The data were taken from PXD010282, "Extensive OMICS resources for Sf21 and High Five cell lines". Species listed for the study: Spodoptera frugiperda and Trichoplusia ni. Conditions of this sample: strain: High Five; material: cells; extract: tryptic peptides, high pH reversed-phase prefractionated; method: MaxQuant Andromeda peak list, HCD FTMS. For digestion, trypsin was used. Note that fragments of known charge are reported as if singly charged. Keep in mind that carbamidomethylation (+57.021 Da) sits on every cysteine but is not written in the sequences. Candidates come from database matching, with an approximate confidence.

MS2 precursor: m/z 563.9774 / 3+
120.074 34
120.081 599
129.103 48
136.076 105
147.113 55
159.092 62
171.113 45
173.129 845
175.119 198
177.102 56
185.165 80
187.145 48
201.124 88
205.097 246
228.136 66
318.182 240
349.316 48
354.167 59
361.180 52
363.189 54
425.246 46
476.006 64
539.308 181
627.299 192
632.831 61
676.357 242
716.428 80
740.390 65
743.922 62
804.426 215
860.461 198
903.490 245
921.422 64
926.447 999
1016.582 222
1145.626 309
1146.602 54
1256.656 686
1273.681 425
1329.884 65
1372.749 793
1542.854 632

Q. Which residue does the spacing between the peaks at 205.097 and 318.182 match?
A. Subtraction gives 113.085, which matches the residue mass of leucine or isoleucine (L/I) (113.084).

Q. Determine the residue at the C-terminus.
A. Arginine, written R.

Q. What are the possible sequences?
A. {"FGLVQELVQHNLHR": "very high"}

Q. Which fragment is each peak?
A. immonium F at 120.081, int(GL) at 171.113, y1 at 175.119, a2 at 177.102, b2 at 205.097, int(VQ) at 228.136, b3 at 318.182, y4 at 539.308, y5 at 676.357, y6 at 804.426, y7 at 903.490, y8 at 1016.582, y9 at 1145.626, y10-NH3 at 1256.656, y10 at 1273.681, y11 at 1372.749, y13 at 1542.854

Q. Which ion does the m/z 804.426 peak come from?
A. You are looking at y6 at m/z 804.426, which corresponds to the last 6 residues (QHNLHR), charge 1+.

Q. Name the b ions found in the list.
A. b2 and b3.

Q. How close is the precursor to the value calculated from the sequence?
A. Calculated m/z 563.9776 implies an error of -0.4 ppm.

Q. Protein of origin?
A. Protein purity of essence isoform X1 (LOC118262946, A0A9R0DUV4, Spodoptera frugiperda), residues 3928 to 3941; the same sequence is also encoded elsewhere (other genes: 2).